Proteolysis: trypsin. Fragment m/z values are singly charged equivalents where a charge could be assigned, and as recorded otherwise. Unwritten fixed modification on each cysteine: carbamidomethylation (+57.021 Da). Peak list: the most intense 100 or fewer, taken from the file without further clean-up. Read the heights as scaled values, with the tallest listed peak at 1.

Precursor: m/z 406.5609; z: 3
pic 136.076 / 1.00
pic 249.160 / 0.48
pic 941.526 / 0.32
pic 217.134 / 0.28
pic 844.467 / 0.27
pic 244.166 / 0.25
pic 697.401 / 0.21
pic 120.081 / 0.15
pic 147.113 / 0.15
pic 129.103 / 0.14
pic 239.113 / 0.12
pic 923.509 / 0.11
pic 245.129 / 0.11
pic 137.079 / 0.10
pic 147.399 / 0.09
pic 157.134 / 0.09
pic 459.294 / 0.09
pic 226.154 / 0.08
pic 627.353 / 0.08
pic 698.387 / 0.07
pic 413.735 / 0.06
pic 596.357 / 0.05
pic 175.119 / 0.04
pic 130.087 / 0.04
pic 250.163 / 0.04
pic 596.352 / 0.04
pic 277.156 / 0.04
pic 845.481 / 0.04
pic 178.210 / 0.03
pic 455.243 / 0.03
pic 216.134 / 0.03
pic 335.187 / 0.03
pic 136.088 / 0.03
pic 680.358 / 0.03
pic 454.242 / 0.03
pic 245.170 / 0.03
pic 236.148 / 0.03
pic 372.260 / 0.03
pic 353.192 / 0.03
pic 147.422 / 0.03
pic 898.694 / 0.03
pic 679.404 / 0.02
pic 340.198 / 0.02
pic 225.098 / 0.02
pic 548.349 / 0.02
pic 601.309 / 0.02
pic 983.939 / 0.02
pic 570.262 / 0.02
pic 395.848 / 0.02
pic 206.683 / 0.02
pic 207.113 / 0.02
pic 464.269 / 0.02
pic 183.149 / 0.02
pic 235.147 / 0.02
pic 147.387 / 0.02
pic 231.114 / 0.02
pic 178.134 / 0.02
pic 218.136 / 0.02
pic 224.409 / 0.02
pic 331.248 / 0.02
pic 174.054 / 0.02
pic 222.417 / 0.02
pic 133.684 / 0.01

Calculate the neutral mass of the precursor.
1216.661 Da, where the mass equals 3 times (m/z − 1.00728).

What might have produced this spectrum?
YLPFTHSKPK
Estimated confidence: 0.99
Runners-up: none found

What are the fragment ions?
- imm. Y, 136.08
- a2, 249.16
- y8, 941.53
- internal PF-CO, 217.13
- y7, 844.47
- y2, 244.17
- y6, 697.40
- imm. F, 120.08
- y1, 147.11
- y1-H2O, 129.10
- internal TH, 239.11
- y8-H2O, 923.51
- internal PF, 245.13
- imm. Y isotope, 137.08
- y4, 459.29
- y2-H2O, 226.15
- y7-H2O++, 413.74
- y1-NH3, 130.09
- a2 isotope, 250.16
- y5, 596.35
- b2, 277.16
- internal SK, 216.13
- internal THSK, 454.24
- y2 isotope, 245.17
- y3, 372.26
- internal HSK, 353.19
- y6-H2O++, 340.20
- internal HS, 225.10
- internal PF-CO isotope, 218.14

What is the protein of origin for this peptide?
Protein RER1 (LOC118266758, A0A2H1VH83, Spodoptera frugiperda), residues 175 to 184; number of other genes with the same peptide: 1.

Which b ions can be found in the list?
b2.